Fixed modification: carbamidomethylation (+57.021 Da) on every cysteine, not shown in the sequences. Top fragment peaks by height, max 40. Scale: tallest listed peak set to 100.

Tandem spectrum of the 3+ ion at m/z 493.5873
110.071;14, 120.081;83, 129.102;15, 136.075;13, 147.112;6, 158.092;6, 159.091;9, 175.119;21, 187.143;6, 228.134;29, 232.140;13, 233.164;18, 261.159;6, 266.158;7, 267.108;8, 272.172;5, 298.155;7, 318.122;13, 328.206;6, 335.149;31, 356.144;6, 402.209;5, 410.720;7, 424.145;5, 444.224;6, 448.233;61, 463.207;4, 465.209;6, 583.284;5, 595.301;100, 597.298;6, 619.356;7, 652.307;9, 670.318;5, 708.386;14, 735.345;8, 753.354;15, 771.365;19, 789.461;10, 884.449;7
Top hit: KSFYGSTLFLCR (confidence 99%)
Modified residues: only the fixed ones
Chemical formula: C68H103N17O18S
Mass error: +0.9 ppm
Organism: Homo sapiens
Fragment matches:
110.071;14 "n/a", 120.081;83 "imm F", 129.102;15 "n/a", 136.075;13 "imm Y", 147.112;6 "n/a", 158.092;6 "y1-NH3", 159.091;9 "n/a", 175.119;21 "y1", 187.143;6 "n/a", 228.134;29 "n/a", 232.140;13 "n/a", 233.164;18 "internal LF-CO", 261.159;6 "internal LF", 266.158;7 "n/a", 267.108;8 "n/a", 272.172;5 "n/a", 298.155;7 "y4++", 318.122;13 "y2-NH3", 328.206;6 "n/a", 335.149;31 "y2", 356.144;6 "n/a", 402.209;5 "n/a", 410.720;7 "n/a", 424.145;5 "n/a", 444.224;6 "n/a", 448.233;61 "y3", 463.207;4 "n/a", 465.209;6 "n/a", 583.284;5 "b5", 595.301;100 "y4", 597.298;6 "n/a", 619.356;7 "n/a", 652.307;9 "b6-H2O", 670.318;5 "b6", 708.386;14 "y5", 735.345;8 "n/a", 753.354;15 "b7-H2O", 771.365;19 "b7", 789.461;10 "n/a", 884.449;7 "b8"

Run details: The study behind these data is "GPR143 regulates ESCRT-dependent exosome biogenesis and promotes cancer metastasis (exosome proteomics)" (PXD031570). The specimen is from Homo sapiens. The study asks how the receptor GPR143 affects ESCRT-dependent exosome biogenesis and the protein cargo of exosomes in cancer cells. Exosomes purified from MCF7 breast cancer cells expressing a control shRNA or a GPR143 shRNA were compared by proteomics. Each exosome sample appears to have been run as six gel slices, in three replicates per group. Conditions of this sample: strain: MCF7; material: exosomes. Mass spectrometer used: Q Exactive.